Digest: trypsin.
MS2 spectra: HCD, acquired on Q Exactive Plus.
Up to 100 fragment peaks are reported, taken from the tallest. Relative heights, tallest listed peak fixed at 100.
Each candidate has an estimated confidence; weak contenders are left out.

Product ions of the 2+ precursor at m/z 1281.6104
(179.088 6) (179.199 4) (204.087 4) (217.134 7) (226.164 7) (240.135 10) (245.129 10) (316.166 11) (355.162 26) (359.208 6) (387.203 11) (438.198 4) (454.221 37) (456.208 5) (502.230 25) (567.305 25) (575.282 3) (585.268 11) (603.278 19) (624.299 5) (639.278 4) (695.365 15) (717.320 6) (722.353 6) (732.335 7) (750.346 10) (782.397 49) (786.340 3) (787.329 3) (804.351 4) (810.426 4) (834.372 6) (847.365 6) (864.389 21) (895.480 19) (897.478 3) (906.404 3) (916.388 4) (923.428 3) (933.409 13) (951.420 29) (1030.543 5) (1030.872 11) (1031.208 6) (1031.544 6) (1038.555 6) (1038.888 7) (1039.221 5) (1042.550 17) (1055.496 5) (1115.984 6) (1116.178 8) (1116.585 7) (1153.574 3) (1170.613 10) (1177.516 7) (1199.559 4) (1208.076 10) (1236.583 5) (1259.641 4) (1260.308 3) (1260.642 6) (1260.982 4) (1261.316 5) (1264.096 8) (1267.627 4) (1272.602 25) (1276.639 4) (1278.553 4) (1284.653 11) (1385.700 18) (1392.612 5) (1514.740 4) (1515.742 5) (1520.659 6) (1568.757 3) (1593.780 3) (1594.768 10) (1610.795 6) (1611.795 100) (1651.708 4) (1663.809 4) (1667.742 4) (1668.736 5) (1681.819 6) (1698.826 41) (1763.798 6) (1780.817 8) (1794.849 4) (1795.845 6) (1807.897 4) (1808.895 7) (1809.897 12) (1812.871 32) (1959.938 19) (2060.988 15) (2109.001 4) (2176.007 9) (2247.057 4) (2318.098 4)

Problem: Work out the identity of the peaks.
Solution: y2 +AK(+8.01) (226.164) | y3 +C(+125.05) (454.221) | y4 +L (567.305) | y5 +Q (695.365) | y6 +S (782.397) | y7 +L (895.480) | y8 +F (1042.550) | y9 +Q (1170.613) | y10 +N (1284.653) | y11 +T (1385.700) | y12 +E (1514.740) | y13 +P (1611.795) | y14 +S (1698.826) | y15 +N (1812.871) | y16 +F (1959.938) | y17 +T (2060.988) | y18 +D (2176.007) | y19 +A (2247.057) | y20 +A (2318.098) | y21++ +P (1208.076) | b2 +FP (245.129) | b3 +A (316.166) | b4 +A (387.203) | b5 +D (502.230) | b6 +T (603.278) | b7 +F (750.346) | b8 +N (864.389) | b9 +S (951.420) | b11 +PE (1177.516) | b13 +TN (1392.612) | b14 +Q (1520.659) | b15 +F (1667.742) | b16 +L (1780.817) | b19 +SQL (2109.001) | y9-NH3 (1153.574) | y10-NH3 (1267.627) | y13-H2O (1593.780) | y13-NH3 (1594.768) | y15-H2O (1794.849) | y15-NH3 (1795.845) | y21-NH3++ (1199.559) | b6-H2O (585.268) | b7-H2O (732.335) | b8-NH3 (847.365) | b9-H2O (933.409) | b16-NH3 (1763.798) | a2 (217.134) | a4 (359.208) | a6 (575.282) | a7 (722.353) | a9 (923.428) | p-H2O++ (1272.602) | internal PAA (240.135) | internal PAAD (355.162) | internal PAADT (456.208) | internal PETNQF (717.320) | y12 isotope (1515.742) | b15 isotope (1668.736)

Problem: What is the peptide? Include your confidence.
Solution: FPAADTFNSPETNQFLSQLC(+125.05)AK(+8.01)
Confidence: 0.99
Alternatives: none in contention

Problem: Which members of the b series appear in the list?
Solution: b2, b3, b4, b5, b6, b7, b8, b9, b11, b13, b14, b15, b16 and b19.

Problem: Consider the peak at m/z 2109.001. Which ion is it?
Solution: m/z 2109.001 is b19: the first 19 residues (FPAADTFNSPETNQFLSQL), charge 1+.

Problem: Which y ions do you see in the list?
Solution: y2, y3, y4, y5, y6, y7, y8, y9, y10, y11, y12, y13, y14, y15, y16, y17, y18, y19, y20 and y21.